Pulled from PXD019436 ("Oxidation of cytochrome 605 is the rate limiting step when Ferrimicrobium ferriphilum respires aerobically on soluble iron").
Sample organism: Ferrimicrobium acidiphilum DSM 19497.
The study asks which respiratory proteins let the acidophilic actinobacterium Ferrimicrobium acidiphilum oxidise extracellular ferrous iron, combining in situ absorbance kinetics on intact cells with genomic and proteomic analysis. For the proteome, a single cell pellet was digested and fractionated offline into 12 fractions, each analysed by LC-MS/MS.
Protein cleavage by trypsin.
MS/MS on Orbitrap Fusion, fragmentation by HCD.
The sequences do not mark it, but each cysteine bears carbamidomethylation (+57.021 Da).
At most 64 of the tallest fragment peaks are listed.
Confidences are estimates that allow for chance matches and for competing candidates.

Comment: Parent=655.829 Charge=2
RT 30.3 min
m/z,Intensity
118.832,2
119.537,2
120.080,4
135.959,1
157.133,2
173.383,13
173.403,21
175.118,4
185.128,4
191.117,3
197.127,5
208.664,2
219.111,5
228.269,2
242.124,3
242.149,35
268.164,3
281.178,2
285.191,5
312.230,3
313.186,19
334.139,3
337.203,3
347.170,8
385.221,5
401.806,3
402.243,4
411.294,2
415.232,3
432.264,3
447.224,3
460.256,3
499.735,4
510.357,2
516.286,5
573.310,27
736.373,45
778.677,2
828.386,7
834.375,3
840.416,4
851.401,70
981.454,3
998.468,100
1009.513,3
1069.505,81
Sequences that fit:
* GAIAFDYGNNIR | 0.99
Formula: C58H87N17O18
Protein match: Urocanate hydratase (hutU, A0A0D8FVF6)
Location: 314-325
Observed mass: 1309.643 Da
Identified fragments:
imm. F 120.080
int AI-28 157.133
y_1 175.118
int AI 185.128
int AF-28 191.117
int AF 219.111
b_3 242.149
a_4 285.191
b_4 313.186
int AFD 334.139
y_3-17 385.221
y_3 402.243
int IAFD 447.224
b_5 460.256
y_8^2+ 499.735
y_4 516.286
y_5 573.310
y_6 736.373
y_7-17 834.375
y_7 851.401
y_8-17 981.454
y_8 998.468
y_9 1069.505